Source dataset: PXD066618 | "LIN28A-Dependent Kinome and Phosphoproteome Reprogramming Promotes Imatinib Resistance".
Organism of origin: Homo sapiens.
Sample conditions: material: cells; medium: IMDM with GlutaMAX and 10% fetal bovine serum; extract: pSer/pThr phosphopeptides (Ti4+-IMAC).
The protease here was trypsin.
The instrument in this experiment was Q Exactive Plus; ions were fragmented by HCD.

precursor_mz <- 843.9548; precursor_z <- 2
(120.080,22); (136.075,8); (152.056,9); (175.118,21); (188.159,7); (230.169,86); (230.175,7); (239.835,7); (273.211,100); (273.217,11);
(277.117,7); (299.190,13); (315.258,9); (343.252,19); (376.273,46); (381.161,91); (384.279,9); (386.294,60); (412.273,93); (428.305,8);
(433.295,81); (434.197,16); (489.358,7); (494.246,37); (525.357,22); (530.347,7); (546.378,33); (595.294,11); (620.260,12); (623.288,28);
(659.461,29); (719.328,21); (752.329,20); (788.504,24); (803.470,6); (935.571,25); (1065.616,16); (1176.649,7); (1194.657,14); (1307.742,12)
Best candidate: [+229.1629]-C[+47.9847]LEEFELLGK[+229.1629] [0.90]
Modifications: a TMT 6/10/11-plex tag on the N-terminus, trioxidation on C1 and a TMT 6/10/11-plex tag on K10 | Formula: C69[13C]8H125N13[15N]2O24S | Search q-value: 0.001 | Observed mass: 1685.895 Da | Residues the ladder does not order: none
Annotated peaks:
(120.080,22) [immonium F]; (136.075,8) [none]; (152.056,9) [none]; (175.118,21) [none]; (188.159,7) [none]; (230.169,86) [cleaved tag]; (230.175,7) [none]; (239.835,7) [none]; (273.211,100) [none]; (273.217,11) [none];
(277.117,7) [int(EF)]; (299.190,13) [none]; (315.258,9) [none]; (343.252,19) [none]; (376.273,46) [y(1)]; (381.161,91) [b(1)]; (384.279,9) [none]; (386.294,60) [none]; (412.273,93) [none]; (428.305,8) [none];
(433.295,81) [y(2)]; (434.197,16) [none]; (489.358,7) [none]; (494.246,37) [b(2)]; (525.357,22) [none]; (530.347,7) [none]; (546.378,33) [y(3)]; (595.294,11) [a(3)]; (620.260,12) [none]; (623.288,28) [b(3)];
(659.461,29) [y(4)]; (719.328,21) [none]; (752.329,20) [b(4)]; (788.504,24) [y(5)]; (803.470,6) [none]; (935.571,25) [y(6)]; (1065.616,16) [none]; (1176.649,7) [none]; (1194.657,14) [none]; (1307.742,12) [none]